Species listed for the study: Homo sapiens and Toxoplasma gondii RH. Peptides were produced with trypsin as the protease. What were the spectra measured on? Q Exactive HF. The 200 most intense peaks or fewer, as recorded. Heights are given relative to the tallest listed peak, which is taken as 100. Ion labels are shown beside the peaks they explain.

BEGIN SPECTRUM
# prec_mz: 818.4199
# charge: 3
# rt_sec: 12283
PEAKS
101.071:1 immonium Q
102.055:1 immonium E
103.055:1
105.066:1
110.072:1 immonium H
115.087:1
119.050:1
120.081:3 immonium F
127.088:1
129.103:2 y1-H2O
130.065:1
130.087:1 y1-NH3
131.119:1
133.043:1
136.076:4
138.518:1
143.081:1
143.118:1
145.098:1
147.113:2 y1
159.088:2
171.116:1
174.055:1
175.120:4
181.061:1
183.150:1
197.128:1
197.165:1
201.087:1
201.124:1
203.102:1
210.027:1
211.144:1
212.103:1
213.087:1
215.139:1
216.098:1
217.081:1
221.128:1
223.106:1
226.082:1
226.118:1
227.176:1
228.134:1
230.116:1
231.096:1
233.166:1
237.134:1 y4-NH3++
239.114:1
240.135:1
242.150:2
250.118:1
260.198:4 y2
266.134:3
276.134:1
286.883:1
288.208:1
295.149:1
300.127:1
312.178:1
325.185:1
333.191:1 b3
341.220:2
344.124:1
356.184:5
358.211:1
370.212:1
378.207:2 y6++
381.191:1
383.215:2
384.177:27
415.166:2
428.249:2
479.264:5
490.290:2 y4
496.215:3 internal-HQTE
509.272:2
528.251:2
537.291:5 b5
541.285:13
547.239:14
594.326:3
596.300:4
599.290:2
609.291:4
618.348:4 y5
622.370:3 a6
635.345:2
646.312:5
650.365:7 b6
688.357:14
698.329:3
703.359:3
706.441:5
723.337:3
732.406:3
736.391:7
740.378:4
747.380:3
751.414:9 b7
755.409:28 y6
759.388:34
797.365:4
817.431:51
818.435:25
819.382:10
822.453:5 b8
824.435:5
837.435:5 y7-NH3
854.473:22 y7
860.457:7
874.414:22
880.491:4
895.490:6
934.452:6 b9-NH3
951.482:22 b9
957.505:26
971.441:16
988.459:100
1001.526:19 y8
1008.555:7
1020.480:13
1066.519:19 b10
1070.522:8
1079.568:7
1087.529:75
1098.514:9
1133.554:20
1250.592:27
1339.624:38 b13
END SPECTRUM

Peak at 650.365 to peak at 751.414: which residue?
Between the peaks lies a gap of 101.049, matching threonine (T), for which the residue mass is 101.048.

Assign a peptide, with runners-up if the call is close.
KGFGFITAEDGTDLFVHQTEIK 99%

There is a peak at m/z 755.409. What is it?
The ion at m/z 755.409 is y6, corresponding to the last 6 residues (HQTEIK), charge 1+.

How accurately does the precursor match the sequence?
m/z (calc) = 818.4164; error = +4.2 ppm.

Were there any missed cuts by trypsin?
Yes, 1; the enzyme did not cut after K1.